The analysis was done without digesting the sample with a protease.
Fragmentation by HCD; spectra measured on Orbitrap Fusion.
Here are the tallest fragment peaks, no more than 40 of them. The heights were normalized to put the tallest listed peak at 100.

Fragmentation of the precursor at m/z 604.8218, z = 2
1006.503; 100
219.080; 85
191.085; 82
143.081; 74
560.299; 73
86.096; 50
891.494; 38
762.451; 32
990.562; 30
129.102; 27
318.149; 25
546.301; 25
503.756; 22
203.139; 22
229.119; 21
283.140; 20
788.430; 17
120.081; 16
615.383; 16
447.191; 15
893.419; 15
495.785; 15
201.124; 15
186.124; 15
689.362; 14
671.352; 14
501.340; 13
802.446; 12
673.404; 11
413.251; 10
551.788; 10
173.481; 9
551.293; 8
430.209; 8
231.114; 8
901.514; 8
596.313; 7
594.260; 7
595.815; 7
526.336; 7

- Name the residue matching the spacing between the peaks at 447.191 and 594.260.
  A difference of 147.069 is observed; it matches phenylalanine (F), residue mass 147.068.

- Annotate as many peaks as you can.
  203.139 [y2 +LA], 501.340 [y5 +GKL], 615.383 [y6 +N], 762.451 [y7 +F], 891.494 [y8 +E], 990.562 [y9 +V], 495.785 [y9 2+], 219.080 [b2 +SM], 318.149 [b3 +V], 447.191 [b4 +E], 594.260 [b5 +F], 893.419 [b8 +NGK], 1006.503 [b9 +L], 503.756 [b9 2+], 560.299 [b10 2+ +L], 551.293 [b10-H2O 2+], 551.788 [b10-NH3 2+], 191.085 [a2], 595.815 [precursor-H2O 2+], 596.313 [precursor-NH3 2+], 186.124 [int GK], 201.124 [int VE-CO], 229.119 [int VE], 413.251 [int NGKL], 86.096 [imm. L/I], 120.081 [imm. F]

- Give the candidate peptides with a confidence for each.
  * SMVEFNGKLLA - almost certain

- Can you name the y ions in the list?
  y2, y5, y6, y7, y8 and y9.

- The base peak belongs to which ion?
  m/z 1006.503: b9, the first 9 residues (SMVEFNGKL), charge 1+.

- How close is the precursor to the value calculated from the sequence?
  The calculated m/z equals 604.8208; accordingly, the error equals +1.6 ppm.